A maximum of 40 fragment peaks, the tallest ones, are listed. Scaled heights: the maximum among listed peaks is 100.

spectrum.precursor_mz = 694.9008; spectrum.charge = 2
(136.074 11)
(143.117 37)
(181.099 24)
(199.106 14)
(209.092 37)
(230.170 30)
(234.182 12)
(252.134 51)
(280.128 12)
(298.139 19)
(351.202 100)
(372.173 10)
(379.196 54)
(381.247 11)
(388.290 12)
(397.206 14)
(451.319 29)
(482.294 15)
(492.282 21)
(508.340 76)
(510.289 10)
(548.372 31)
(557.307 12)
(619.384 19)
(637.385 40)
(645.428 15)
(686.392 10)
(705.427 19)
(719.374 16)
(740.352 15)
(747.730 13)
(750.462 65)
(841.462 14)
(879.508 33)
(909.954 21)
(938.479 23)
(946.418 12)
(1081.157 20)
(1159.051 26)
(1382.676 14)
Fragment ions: y1 +K(tmtpro) at 451.319, y2 +G at 508.340, y3 +E at 637.385, y4 +L at 750.462, y5 +E at 879.508, b3 +EPA at 298.139, b4 +V at 397.206, b5 +L at 510.289, b9 at 938.479, b2-H2O at 209.092, b3-H2O at 280.128, b4-H2O at 379.196, b5-H2O at 492.282, a2 at 199.106, a5 at 482.294, precursor-NH3++ at 686.392, int ELE at 372.173, int PAVL at 381.247
Suggested sequence: EPAVLELEGK(tmtpro), 99%
Modified residues: a TMTpro tag on K10 | Chemical formula: C56[13C]7H106N12[15N]2O20 | Precursor mass error: -0.9 ppm | Bond coverage: 7 of 9 | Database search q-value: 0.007 | From protein: Adenylyl cyclase-associated protein 1 (CAP1, Q01518) | Residues: 318-327 | Organism: Homo sapiens

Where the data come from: The sample derives from Homo sapiens. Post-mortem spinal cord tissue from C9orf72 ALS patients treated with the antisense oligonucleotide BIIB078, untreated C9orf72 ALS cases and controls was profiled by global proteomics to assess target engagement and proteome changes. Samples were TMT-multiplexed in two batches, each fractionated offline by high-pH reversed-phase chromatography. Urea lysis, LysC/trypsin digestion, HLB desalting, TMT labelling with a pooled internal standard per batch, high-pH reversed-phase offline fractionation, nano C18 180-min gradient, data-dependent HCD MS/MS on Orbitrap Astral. Sample conditions: run type: fraction series; material: spinal cord tissue; extract: high-pH reversed-phase peptide fraction; fraction: 43. The proteins had been digested by trypsin. Measured on Orbitrap Astral (HCD).